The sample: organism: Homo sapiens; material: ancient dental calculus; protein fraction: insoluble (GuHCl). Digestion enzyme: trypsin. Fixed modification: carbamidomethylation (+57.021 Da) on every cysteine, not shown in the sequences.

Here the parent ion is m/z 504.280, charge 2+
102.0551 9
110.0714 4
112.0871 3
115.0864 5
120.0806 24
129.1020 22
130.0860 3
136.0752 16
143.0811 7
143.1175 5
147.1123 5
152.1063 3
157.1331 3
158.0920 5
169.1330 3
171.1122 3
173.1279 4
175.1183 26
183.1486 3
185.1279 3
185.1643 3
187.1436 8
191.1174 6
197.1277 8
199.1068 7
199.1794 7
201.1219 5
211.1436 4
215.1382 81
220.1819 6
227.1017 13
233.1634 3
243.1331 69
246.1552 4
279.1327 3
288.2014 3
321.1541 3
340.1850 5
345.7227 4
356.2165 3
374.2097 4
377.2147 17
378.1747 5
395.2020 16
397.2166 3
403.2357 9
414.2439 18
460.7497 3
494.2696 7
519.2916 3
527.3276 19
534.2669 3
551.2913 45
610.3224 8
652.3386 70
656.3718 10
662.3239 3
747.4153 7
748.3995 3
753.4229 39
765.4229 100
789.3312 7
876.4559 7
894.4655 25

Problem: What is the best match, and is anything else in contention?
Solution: LELTGVGYR
Chance of being right: 0.99

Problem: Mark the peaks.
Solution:
* 765.4229 = y7
* 215.1382 = a2
* 652.3386 = y6
* 243.1331 = b2
* 551.2913 = y5
* 175.1183 = y1
* 894.4655 = y8
* 136.0752 = immonium Y
* 395.2020 = y3
* 102.0551 = immonium E
* 494.2696 = y4
* 876.4559 = y8-H2O
* 747.4153 = y7-H2O
* 378.1747 = y3-NH3
* 158.0920 = y1-NH3
* 374.2097 = y7-H2O^2+
* 748.3995 = y7-NH3
* 321.1541 = y2-NH3
* 112.0871 = immonium R-NH3
* 356.2165 = b3
* 534.2669 = y5-NH3